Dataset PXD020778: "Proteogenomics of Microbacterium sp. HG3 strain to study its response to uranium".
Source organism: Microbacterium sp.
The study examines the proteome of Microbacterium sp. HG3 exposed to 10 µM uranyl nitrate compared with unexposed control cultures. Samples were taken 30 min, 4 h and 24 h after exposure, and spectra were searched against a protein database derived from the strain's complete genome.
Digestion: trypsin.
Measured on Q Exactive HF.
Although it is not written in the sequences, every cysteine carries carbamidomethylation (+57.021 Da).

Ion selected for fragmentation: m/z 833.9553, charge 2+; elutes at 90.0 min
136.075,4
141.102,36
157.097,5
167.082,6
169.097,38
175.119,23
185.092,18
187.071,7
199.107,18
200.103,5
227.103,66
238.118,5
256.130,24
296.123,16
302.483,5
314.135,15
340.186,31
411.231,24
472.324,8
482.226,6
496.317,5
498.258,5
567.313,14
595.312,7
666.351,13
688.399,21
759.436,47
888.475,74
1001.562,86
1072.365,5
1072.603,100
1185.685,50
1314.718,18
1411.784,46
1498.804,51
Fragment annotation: a2 141.102 | internal PS-CO 157.097 | internal PS-H2O 167.082 | b2 169.097 | y1 175.119 | internal PS 185.092 | internal PE-CO 199.107 | internal PE 227.103 | b3-H2O 238.118 | b3 256.130 | internal SPE-H2O 296.123 | internal SPE 314.135 | internal PEL 340.186 | y4 472.324 | b5 482.226 | a6 567.313 | b6 595.312 | b7 666.351 | y6 688.399 | y7 759.436 | y8 888.475 | y9 1001.562 | y10 1072.603 | y11 1185.685 | y12 1314.718 | y13 1411.784 | y14 1498.804
Peptide: APSPELALEASEAIIR (confidence 50%); alternatively APSPELAIEASEAIIR (confidence 50%)
Precursor neutral mass: 1665.896 Da